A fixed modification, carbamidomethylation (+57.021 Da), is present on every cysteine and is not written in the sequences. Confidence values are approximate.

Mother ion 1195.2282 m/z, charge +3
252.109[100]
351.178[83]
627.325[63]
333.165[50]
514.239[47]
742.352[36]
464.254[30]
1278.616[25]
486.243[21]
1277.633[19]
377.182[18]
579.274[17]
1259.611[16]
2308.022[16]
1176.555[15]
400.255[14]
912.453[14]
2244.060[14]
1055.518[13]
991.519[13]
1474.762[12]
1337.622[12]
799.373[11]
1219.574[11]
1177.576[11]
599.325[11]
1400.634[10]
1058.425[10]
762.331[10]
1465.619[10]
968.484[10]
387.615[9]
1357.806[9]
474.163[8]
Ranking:
1. HNVYIN[Deamidated]GITYTPVSSTNEKDMYSFLEDM[Oxidation]GLK - 0.90
Mods: deamidation on N6 and oxidation on M28; Theoretical neutral mass: 3582.6535 Da; Intensity explained: 76%; Protein match: Alpha-2-macroglobulin (A2M, P01023); Residues: 646-676; Protein's organism: Homo sapiens; Residues whose order the peaks leave open: H1-N2, T9-Y10, P12-Y22, F24-E26, M28-K31
Assignments: 252.109 -> b2, 333.165 -> b3-H2O, 351.178 -> b3, 377.182 -> int. NVY, 400.255 -> y4-CH4SO, 464.254 -> y4, 486.243 -> a4, 514.239 -> b4, 579.274 -> y5, 627.325 -> b5, 742.352 -> b6, 799.373 -> b7, 912.453 -> b8, 968.484 -> y8, 1055.518 -> y9, 1176.555 -> b10, 1259.611 -> b11-H2O, 1277.633 -> b11, 1400.634 -> y12-CH4SO

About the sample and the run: The analysed material came from Homo sapiens. Sample details: material: wound fluid; clinical group: fingertip amputation wound; treatment: silicone finger cap. The digestion used trypsin. MS used: Q Exactive HF.